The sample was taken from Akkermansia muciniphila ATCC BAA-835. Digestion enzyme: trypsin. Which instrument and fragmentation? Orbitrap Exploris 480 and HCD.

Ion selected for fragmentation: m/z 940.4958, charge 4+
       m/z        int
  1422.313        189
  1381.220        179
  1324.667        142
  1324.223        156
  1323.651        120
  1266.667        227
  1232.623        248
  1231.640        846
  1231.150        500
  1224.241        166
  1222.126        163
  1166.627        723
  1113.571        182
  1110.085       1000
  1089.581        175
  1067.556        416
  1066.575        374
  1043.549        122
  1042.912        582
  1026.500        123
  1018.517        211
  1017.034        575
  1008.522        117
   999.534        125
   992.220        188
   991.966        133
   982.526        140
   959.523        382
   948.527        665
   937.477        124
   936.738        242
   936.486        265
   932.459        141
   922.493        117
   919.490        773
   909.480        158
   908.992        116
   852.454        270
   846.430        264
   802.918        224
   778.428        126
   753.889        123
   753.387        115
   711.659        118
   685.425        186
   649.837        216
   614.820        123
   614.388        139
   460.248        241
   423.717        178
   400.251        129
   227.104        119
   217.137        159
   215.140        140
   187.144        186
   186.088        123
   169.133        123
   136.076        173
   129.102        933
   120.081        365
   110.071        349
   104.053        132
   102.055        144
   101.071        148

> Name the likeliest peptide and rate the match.
- TLKSALANAENNAELSVDTLVVKSVMVDEGPTMRR | very strong, 99%

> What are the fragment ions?
| m/z | ion |
|---|---|
| 102.055 | E immonium |
| 104.053 | M immonium |
| 186.088 | internal-AN |
| 187.144 | a2 |
| 215.140 | b2 |
| 423.717 | y7^2+ |
| 614.388 | b6 |
| 649.837 | b13^2+ |
| 685.425 | b7 |
| 753.387 | y13^2+ |
| 753.889 | y13^2+ isotope |
| 802.918 | y14^2+ |
| 846.430 | y7 |
| 852.454 | y15^2+ |
| 908.992 | y16^2+ |
| 959.523 | y17^2+ |
| 982.526 | b10-17 |
| 1008.522 | y18-17^2+ |
| 1017.034 | y18^2+ |
| 1066.575 | y19^2+ |
| 1110.085 | y20^2+ |
| 1166.627 | y21^2+ |
| 1231.150 | y22^2+ |
| 1266.667 | y23^2+ |

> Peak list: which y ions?
y7, y13, y14, y15, y16, y17, y18, y19, y20, y21, y22 and y23.

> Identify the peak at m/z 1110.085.
m/z: 1110.085 | Ion: y20^2+ | Description: the last 20 residues (SVDTLVVKSVMVDEGPTMRR), charge 2+

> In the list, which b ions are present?
b2, b6, b7 and b13.